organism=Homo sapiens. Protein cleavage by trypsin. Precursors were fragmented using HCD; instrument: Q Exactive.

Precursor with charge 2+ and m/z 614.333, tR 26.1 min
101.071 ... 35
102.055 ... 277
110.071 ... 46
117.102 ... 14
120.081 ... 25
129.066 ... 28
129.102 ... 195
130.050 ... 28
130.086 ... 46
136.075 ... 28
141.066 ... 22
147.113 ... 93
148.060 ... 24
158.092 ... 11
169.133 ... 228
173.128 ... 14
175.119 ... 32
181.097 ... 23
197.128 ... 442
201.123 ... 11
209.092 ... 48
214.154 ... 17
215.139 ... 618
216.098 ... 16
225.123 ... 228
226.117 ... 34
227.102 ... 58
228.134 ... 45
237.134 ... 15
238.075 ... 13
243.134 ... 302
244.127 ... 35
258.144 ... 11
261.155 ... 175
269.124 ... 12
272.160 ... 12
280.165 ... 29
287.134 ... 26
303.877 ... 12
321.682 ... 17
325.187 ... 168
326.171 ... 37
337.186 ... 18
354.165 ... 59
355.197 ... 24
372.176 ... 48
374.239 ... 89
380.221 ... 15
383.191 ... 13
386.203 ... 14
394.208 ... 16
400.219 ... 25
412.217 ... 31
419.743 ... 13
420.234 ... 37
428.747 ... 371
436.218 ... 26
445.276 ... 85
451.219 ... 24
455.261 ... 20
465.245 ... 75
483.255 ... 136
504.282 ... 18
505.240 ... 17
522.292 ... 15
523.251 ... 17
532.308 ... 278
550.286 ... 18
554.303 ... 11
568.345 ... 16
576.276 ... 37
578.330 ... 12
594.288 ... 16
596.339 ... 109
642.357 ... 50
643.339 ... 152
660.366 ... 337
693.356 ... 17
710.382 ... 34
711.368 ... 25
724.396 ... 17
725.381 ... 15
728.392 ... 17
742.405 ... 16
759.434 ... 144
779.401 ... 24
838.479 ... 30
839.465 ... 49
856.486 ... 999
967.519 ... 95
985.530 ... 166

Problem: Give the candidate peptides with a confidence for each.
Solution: ELEPVQSAINK, secure, 99%

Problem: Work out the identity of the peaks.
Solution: 147.113 [y1], 261.155 [y2], 374.239 [y3], 445.276 [y4], 532.308 [y5], 660.366 [y6], 759.434 [y7], 380.221 [y7²⁺], 856.486 [y8], 428.747 [y8²⁺], 985.530 [y9], 243.134 [b2], 372.176 [b3], 129.102 [y1-H2O], 130.086 [y1-NH3], 244.127 [y2-NH3], 258.144 [y5-NH3²⁺], 642.357 [y6-H2O], 643.339 [y6-NH3], 321.682 [y6-H2O²⁺], 742.405 [y7-NH3], 838.479 [y8-H2O], 839.465 [y8-NH3], 419.743 [y8-H2O²⁺], 420.234 [y8-NH3²⁺], 225.123 [b2-H2O], 354.165 [b3-H2O], 451.219 [b4-H2O], 550.286 [b5-H2O], 102.055 [a1], 215.139 [a2], 169.133 [internal PV-CO], 197.128 [internal PV], 209.092 [internal EP-H2O], 216.098 [internal QS], 227.102 [internal EP], 228.134 [internal VQ], 269.124 [internal QSA-H2O], 272.160 [internal SAI], 287.134 [internal QSA], 325.187 [internal PVQ], 326.171 [internal EPV], 386.203 [internal VQSA], 400.219 [internal QSAI], 412.217 [internal PVQS], 483.255 [internal PVQSA], 596.339 [internal PVQSAI], 101.071 [Q immonium]

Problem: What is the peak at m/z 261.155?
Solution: m/z: 261.155 | Ion: y2 | Description: the last 2 residues (NK), charge 1+

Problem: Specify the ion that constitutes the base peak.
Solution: The signal at m/z 856.486 is annotated y8: the last 8 residues (PVQSAINK), charge 1+.

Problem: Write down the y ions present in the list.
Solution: y1, y2, y3, y4, y5, y6, y7, y8 and y9.